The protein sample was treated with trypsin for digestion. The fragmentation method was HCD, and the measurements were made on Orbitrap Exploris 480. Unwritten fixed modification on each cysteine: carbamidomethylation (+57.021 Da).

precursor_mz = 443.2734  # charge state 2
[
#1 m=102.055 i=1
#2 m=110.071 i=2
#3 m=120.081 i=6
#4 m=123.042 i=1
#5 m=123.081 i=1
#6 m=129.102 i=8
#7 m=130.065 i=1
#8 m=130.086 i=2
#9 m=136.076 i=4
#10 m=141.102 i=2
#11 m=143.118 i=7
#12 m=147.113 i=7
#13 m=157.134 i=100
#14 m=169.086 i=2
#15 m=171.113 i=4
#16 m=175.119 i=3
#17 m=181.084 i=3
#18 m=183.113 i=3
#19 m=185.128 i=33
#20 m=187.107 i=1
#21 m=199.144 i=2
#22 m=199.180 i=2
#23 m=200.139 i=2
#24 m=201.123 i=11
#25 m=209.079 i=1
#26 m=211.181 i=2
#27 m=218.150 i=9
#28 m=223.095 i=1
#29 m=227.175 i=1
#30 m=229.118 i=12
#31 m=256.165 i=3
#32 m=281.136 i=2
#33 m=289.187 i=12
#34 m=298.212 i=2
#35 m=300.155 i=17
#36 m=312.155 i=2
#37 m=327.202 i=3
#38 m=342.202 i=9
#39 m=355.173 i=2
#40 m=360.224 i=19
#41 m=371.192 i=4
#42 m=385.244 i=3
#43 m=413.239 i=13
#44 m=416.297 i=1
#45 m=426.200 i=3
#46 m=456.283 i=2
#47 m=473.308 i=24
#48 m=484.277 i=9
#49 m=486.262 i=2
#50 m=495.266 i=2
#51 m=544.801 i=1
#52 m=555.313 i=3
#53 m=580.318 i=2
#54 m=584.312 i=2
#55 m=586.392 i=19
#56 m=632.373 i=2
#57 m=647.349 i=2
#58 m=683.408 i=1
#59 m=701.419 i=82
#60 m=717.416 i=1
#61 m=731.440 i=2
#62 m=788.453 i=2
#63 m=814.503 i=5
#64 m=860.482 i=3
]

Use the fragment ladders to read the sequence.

Given a precursor m/z of 443.2734 and a charge of 2+, the neutral mass equals 884.532 Da.

Stepping through the y ions from the C-terminus, beginning from water plus a proton (19.018):
y1 147.113: +128.095 = K
y2 218.150: +71.037 = A
y3 289.187: +71.037 = A
y4 360.224: +71.037 = A
y5 473.308: +113.084 = L/I
y6 586.392: +113.084 = L/I
y7 701.419: +115.027 = D
y8 814.503: +113.084 = L/I
Spacing between the final y ion and MH+: 71.04 = A

b series | from N-terminus | start H+ (1.007):
b2 185.128: +184.121 = a gap consistent with A + L/I
b3 300.155: +115.027 = D
b4 413.239: +113.084 = L/I

Match = ALDIIAAAK, mass (calc.) = 884.533 Da. The steps do not tell L from I, so the letters chosen there are not shown by the ladders.

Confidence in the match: very strong, 99%
Interpreted peaks: 129.102 [y_1-H2O+] | 130.086 [y_1-NH3+] | 147.113 [y_1+] | 157.134 [a_2+] | 185.128 [b_2+] | 199.180 [internal-II-CO] | 200.139 [y_2-H2O+] | 201.123 [y_2-NH3+] | 218.150 [y_2+] | 227.175 [internal-II] | 229.118 [internal-LD] | 256.165 [internal-IAA] | 289.187 [y_3+] | 298.212 [internal-IIA] | 300.155 [b_3+] | 327.202 [internal-IAAA] | 342.202 [internal-LDI] | 360.224 [y_4+] | 385.244 [a_4+] | 413.239 [b_4+] | 456.283 [y_5-NH3+] | 473.308 [y_5+] | 586.392 [y_6+] | 683.408 [y_7-H2O+] | 701.419 [y_7+] | 814.503 [y_8+]
Probably co-isolated: VAAVEEVTDKLR/3 at m/z 443.92, with 171.113 [b_2+] | 175.119 [y_1+] | 416.297 [y_3+] | 632.373 [y_5+] | 731.440 [y_6+] | 860.482 [y_7+]